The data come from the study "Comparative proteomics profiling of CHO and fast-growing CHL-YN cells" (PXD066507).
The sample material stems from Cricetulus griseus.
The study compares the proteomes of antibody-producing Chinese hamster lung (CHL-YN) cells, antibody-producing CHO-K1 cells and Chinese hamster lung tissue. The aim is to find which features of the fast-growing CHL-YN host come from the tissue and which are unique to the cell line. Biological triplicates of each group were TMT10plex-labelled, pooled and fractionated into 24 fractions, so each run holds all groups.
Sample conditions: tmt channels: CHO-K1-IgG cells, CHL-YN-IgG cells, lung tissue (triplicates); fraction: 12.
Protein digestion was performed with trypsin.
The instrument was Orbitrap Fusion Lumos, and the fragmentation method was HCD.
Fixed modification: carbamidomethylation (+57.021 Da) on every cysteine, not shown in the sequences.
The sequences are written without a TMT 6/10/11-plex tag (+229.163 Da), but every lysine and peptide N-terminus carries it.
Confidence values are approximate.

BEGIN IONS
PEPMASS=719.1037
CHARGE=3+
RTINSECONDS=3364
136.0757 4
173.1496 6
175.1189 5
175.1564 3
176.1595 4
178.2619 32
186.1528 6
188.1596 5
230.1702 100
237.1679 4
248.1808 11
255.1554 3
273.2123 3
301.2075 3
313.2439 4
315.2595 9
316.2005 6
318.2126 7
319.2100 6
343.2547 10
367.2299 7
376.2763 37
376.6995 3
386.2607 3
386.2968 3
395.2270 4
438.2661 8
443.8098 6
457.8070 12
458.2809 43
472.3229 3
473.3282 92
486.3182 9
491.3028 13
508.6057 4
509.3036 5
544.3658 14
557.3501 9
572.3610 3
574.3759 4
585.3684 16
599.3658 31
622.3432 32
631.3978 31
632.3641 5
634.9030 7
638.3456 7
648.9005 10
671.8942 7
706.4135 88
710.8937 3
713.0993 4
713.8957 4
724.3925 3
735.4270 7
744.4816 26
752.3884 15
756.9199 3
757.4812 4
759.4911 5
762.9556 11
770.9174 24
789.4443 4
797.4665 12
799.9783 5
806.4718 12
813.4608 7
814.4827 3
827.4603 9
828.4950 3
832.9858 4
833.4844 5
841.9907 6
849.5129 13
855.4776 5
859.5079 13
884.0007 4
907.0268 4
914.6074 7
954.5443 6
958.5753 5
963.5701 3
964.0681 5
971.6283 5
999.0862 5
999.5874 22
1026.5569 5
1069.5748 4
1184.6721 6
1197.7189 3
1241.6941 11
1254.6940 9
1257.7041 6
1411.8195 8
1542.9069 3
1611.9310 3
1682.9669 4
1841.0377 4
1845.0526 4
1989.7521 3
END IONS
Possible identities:
  LDVKGPEVDISAPK	0.99
Chemical formula: C89[13C]12H170N19[15N]3O28
Theoretical neutral mass: 2154.2869 Da
Backbone bonds with an ion: 12 of 13
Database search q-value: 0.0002
Annotated peaks:
intact tag: 230.1702
y2++: 237.1679
a1: 315.2595
y4++: 316.2005
b1: 343.2547
y1: 376.2763
b4++: 457.8070
b2: 458.2809
y2: 473.3282
b5++: 486.3182
y3: 544.3658
b3: 557.3501
int. DVK: 572.3610
b7++: 599.3658
y4: 631.3978
b8++: 648.9005
b9++: 706.4135
p-H2O+++: 713.0993
y5: 744.4816
b10++: 762.9556
b11-H2O++: 797.4665
y11++: 799.9783
b11++: 806.4718
b12-H2O++: 832.9858
b12-NH3++: 833.4844
b12++: 841.9907
y12++: 849.5129
y6: 859.5079
y13++: 907.0268
b4: 914.6074
y7: 958.5753
b5: 971.6283
y9: 1184.6721
b7: 1197.7189
y10: 1241.6941
b9: 1411.8195
b11: 1611.9310
b12: 1682.9669
Likely also present: HAAENPGKYNILGTNTIMDK, 4+, precursor 719.40. Ions: b2 438.2661, y2 491.3028, b3 509.3036, y3 622.3432, b4 638.3456, y4 735.4270, b5 752.3884